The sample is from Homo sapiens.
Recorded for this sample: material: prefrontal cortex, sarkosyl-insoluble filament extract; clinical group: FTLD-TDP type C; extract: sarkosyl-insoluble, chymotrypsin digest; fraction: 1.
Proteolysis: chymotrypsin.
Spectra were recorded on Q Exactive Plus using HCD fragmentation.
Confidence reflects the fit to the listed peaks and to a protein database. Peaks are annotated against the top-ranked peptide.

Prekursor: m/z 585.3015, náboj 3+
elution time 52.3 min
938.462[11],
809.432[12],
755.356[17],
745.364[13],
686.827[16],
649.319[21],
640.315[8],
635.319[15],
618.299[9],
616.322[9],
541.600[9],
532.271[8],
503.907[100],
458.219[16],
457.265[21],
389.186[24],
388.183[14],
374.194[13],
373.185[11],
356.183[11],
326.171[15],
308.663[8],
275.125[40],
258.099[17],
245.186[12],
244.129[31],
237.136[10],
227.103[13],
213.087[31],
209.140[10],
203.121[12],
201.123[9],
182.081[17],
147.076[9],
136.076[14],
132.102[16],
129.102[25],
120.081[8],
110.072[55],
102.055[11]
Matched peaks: 102.055 [E immonium] | 110.072 [H immonium] | 132.102 [y1] | 245.186 [y2] | 275.125 [b2] | 308.663 [b5^2] | 326.171 [int. PDL] | 356.183 [b3-18] | 373.185 [b6^2] | 374.194 [b3] | 457.265 [y4] | 616.322 [b5] | 640.315 [b11-18^2] | 649.319 [b11^2] | 745.364 [b6] | 755.356 [b13^2]
Possible peptides:
* HHVLEEAEKSHPDLL [0.99]
Modifications: none
Theoretical neutral mass: 1752.8795 Da
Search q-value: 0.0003
Source protein: Inverted formin-2 (INF2, Q27J81)
Species: Homo sapiens
Measured neutral mass: 1752.883 Da
Order not shown by the fragments: L4-E5, A7-H11, P12-D13